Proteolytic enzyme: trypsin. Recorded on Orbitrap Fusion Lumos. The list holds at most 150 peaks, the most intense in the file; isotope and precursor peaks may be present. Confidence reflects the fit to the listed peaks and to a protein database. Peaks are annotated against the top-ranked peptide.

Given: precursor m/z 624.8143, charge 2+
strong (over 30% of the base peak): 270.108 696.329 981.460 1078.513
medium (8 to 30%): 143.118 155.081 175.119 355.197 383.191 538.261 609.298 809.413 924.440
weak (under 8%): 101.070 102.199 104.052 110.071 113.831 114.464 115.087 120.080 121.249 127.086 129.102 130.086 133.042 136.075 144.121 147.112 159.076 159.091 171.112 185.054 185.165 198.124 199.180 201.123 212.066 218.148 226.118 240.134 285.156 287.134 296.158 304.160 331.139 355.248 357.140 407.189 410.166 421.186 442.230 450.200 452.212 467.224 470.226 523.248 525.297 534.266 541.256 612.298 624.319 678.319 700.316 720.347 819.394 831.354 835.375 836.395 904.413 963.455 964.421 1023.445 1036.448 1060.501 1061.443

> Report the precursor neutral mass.
1247.614 Da, the result of (m/z minus 1.00728) times 2.

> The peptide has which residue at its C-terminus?
R (arginine).

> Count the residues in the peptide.
A total of 12 residues.

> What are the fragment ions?
1078.51 y10+
696.33 y6+
981.46 y9+
270.11 int. PGD
809.41 y7+
143.12 a2+
924.44 y8+
609.30 y5+
538.26 y4+
383.19 int. LPGD
155.08 int. PG
175.12 y1+
467.22 y3+
1060.50 y10-H2O+
127.09 int. PG-CO
171.11 b2+
201.12 int. IS
287.13 y2-NH3+
678.32 y6-H2O+
470.23 int. PGDIS
541.26 int. PGDISA
304.16 y2+
136.08 imm(Y)
963.46 y9-H2O+
144.12 a2+ 13C
450.20 y3-NH3+
159.08 int. SA

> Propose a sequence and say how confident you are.
GLPGDISAAYER
ID confidence: 0.99